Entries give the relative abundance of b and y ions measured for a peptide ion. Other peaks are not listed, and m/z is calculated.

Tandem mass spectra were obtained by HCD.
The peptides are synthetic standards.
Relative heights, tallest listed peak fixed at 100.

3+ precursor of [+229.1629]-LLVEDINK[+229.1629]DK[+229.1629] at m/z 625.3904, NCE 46
343.254 100 b1+
376.276 73 y1+
424.784 3 y3++
456.338 69 b2+
481.805 5 y4++
491.303 21 y2+
538.347 11 y5++
555.407 26 b3+
595.861 3 y6++
660.382 2 y7++
684.449 14 b4+
692.434 4 b8++
709.916 3 y8++
749.948 2 b9++
766.458 2 y9++
799.476 47 b5+
848.561 2 y3+
912.560 5 b6+
1026.603 3 b7+
1075.688 2 y5+
1190.714 2 y6+
1319.757 2 y7+

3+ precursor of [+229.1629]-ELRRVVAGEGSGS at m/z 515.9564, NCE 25
106.050 83 y1+
163.071 87 y2+
250.103 9 y3+
307.125 9 y4+
314.703 9 b3++
359.213 93 b1+
392.753 11 b4++
442.287 4 b5++
472.297 4 b2+
491.822 11 b6++
493.189 4 y6+
527.340 13 b7++
555.851 11 b8++
564.226 4 y7+
594.328 100 y12++
620.372 37 b9++
648.883 46 b10++
692.399 57 b11++
720.910 80 b12++

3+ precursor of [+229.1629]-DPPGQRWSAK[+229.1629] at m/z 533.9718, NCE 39
345.197 57 b1+
376.276 5 y1+
440.746 3 b6++
442.250 5 b2+
447.313 4 y2+
531.306 1 y7++
579.833 5 y8++
596.324 3 b4+
628.359 100 y9++
720.424 6 y4+
724.383 2 b5+

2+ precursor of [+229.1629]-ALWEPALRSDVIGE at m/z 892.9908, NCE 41
148.060 3 y1+
205.082 5 y2+
301.207 100 b1+
318.166 2 y3+
414.291 66 b2+
583.848 3 b8++
600.371 31 b3+
684.877 37 b10++
729.413 54 b4+
734.411 3 b11++
775.394 4 y7+
826.466 5 b5+
888.479 3 y8+
897.503 18 b6+
959.516 2 y9+
1010.587 6 b7+
1056.568 41 y10+
1185.611 6 y11+
1368.747 3 b10+
1371.690 9 y12+
1484.774 6 y13+

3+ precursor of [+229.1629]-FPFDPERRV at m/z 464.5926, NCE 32
215.648 6 y3++
280.169 1 y4++
328.696 100 y5++
377.239 14 b1+
508.270 2 y8++
621.360 1 b3+
736.387 18 b4+

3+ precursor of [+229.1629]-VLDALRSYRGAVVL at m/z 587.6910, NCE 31
132.102 4 y1+
231.170 6 y2+
329.239 2 b1+
449.290 5 b6++
492.806 1 b7++
557.350 49 b3+
574.337 2 b8++
602.862 100 y11++
628.387 2 b4+
716.917 2 y13++
765.951 1 b12++
864.494 2 y8+

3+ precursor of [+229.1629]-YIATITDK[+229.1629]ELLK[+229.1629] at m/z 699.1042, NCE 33
376.276 21 y1+
393.234 22 b1+
489.360 8 y2+
506.318 15 b2+
544.876 100 y5++
577.355 8 b3+
602.389 4 y6++
602.444 7 y3+
652.913 13 y7++
678.402 11 b4+
682.913 6 b8++
709.455 7 y8++
731.486 6 y4+
747.434 14 b9++
759.979 13 y9++
791.486 5 b5+
795.498 25 y10++
803.976 9 b10++
852.040 26 y11++
860.518 12 b11++
1007.561 22 b7+

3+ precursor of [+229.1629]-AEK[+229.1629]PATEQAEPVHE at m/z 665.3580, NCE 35
285.119 90 y2+
384.188 4 y3+
394.258 10 b3++
430.250 6 b2+
478.302 7 b5++
481.241 19 y4+
528.826 10 b6++
593.348 26 b7++
657.377 43 b8++
692.895 40 b9++
757.417 100 b10++
805.943 33 b11++
855.477 21 b12++